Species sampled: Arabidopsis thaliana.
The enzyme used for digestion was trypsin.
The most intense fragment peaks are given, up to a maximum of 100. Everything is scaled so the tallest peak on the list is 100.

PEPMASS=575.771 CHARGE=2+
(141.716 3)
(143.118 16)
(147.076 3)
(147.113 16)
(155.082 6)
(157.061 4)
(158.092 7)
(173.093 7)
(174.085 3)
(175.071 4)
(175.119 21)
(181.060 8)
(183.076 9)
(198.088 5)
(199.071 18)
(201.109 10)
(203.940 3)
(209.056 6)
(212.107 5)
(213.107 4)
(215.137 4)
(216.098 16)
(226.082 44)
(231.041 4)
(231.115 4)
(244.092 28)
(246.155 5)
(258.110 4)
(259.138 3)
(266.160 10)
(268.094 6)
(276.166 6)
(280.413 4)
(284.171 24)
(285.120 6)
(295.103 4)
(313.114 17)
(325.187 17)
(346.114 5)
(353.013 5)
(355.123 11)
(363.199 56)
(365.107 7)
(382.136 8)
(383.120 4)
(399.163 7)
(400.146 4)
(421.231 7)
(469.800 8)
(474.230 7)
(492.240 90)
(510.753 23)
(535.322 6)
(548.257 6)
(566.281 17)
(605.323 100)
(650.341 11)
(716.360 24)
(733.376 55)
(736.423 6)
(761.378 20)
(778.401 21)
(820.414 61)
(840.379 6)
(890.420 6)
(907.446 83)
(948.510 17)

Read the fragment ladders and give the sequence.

Precursor neutral mass is 1149.527 Da (m/z 575.771, charge state 2+).

The y ions, taken from the C-terminus, build up from water plus a proton (19.018):
y1 175.119: +156.101 = R
y2 276.166: +101.047 = T
y3 363.199: +87.033 = S
y4 492.240: +129.041 = E
y5 605.323: +113.083 = L/I
y6 733.376: +128.053 = Q
y7 820.414: +87.038 = S
y8 907.446: +87.032 = S
Intact peptide (MH+) less the final y ion: 243.09 = a mass that would fit D + Q, or E + N, or G + W

Combined: [243.09 Da]SSQLESTR. These steps give only the mass of each gap. L stands for leucine or isoleucine, which have the same mass.

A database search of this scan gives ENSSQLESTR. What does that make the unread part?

Gap 243.09 -> EN (243.086)
Peptide mass: 1149.526 Da (calculated).

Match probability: 99%
Annotated peaks: 147.076 [int SS-CO], 157.061 [int SS-H2O], 158.092 [y1-NH3], 175.071 [int SS], 175.119 [y1], 216.098 [a2], 226.082 [b2-H2O], 244.092 [b2], 259.138 [y2-NH3], 276.166 [y2], 313.114 [b3-H2O], 363.199 [y3], 400.146 [b4-H2O], 474.230 [y4-H2O], 492.240 [y4], 605.323 [y5], 716.360 [y6-NH3], 733.376 [y6], 820.414 [y7], 890.420 [y8-NH3], 907.446 [y8]